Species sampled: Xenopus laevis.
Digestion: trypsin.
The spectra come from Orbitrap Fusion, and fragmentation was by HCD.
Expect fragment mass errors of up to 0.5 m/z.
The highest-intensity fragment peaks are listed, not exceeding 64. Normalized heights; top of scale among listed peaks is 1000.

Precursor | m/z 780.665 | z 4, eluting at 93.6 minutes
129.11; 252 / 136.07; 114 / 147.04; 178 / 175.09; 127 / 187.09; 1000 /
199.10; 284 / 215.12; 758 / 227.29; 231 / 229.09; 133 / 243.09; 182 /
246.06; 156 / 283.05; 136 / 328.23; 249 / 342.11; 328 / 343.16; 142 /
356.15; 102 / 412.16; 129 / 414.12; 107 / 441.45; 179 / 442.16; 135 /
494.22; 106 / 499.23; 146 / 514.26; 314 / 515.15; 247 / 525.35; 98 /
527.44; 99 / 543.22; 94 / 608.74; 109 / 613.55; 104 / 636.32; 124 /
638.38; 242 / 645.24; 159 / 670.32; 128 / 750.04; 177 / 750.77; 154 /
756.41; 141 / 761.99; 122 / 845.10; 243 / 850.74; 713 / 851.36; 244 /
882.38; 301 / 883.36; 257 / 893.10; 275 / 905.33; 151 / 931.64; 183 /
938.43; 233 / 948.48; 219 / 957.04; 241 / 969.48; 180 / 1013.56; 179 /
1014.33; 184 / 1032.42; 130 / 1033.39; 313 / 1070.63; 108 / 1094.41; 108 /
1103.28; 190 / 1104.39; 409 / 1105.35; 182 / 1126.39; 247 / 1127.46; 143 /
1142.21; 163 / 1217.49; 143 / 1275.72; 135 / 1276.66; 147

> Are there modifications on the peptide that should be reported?
Negative.

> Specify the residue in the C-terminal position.
Lysine (K).

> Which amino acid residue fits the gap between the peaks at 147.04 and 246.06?
The residue matching the gap of 99.02 is valine (V), residue mass 99.07.

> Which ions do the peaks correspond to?
y1-H2O	129.11
imm. Y	136.07
y1	147.04
a2	187.09
b2	215.12
y2-NH3	229.09
y2	246.06
b3	328.23
y4	494.22
y8++	499.23
y10++	613.55
y17+++	638.38
y23+++	850.74
y7	882.38
y16++	893.10
y25+++	931.64
y17++	957.04
y18++	1013.56
b10	1094.41
y9	1126.39
y9 M+1	1127.46
y23++	1275.72

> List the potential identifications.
{"TIILEPGKEILQGDIGCNVEDPYKTFVK": "near certain"}